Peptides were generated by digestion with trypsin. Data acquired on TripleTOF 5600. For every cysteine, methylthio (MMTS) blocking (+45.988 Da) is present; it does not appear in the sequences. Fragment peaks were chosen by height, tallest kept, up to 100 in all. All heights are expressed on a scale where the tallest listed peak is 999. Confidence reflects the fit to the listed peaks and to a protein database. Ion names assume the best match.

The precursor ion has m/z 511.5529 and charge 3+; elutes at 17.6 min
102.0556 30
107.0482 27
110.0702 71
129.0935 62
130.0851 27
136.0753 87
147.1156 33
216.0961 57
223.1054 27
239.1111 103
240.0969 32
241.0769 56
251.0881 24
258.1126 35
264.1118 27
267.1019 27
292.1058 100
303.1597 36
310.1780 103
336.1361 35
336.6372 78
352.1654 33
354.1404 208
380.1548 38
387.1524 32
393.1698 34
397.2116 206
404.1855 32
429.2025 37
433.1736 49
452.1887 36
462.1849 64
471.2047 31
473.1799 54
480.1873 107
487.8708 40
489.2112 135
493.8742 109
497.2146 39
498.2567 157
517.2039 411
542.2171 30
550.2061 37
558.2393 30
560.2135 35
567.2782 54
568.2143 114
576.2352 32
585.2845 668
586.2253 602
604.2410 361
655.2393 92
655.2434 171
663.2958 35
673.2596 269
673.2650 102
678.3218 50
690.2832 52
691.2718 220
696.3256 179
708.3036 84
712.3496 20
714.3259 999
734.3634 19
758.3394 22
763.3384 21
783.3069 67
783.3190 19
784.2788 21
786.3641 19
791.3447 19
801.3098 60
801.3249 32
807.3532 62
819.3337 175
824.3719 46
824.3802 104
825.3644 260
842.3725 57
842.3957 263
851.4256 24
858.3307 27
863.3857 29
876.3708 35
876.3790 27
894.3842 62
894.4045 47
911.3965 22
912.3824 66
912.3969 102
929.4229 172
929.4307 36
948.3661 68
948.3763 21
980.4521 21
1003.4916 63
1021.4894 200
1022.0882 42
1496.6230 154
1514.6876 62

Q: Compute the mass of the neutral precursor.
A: M = (m/z − 1.00728) × 3 = 1531.637 Da.

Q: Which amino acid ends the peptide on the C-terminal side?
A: Lysine (K)

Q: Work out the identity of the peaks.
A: 147.1156 -> y1 +K, 310.1780 -> y2 +Y, 397.2116 -> y3 +S, 498.2567 -> y4 +T, 585.2845 -> y5 +S, 714.3259 -> y6 +E, 842.3957 -> y7 +Q, 929.4229 -> y8 +S, 239.1111 -> b2 +HT, 354.1404 -> b3 +D, 517.2039 -> b4 +Y, 604.2410 -> b5 +S, 691.2718 -> b6 +S, 819.3337 -> b7 +Q, 948.3661 -> b8 +E, 130.0851 -> y1-NH3, 567.2782 -> y5-H2O, 696.3256 -> y6-H2O, 824.3802 -> y7-H2O, 825.3644 -> y7-NH3, 911.3965 -> y8-H2O, 912.3969 -> y8-NH3, 336.1361 -> b3-H2O, 586.2253 -> b5-H2O, 673.2596 -> b6-H2O, 801.3098 -> b7-H2O, 560.2135 -> b10-NH3²⁺, 489.2112 -> a4, 216.0961 -> internal SQ, 102.0556 -> imm E, 110.0702 -> imm H, 136.0753 -> imm Y

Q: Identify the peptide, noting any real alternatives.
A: HTDYSSQESTSYK
Match probability: 99%

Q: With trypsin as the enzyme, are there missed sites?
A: Zero.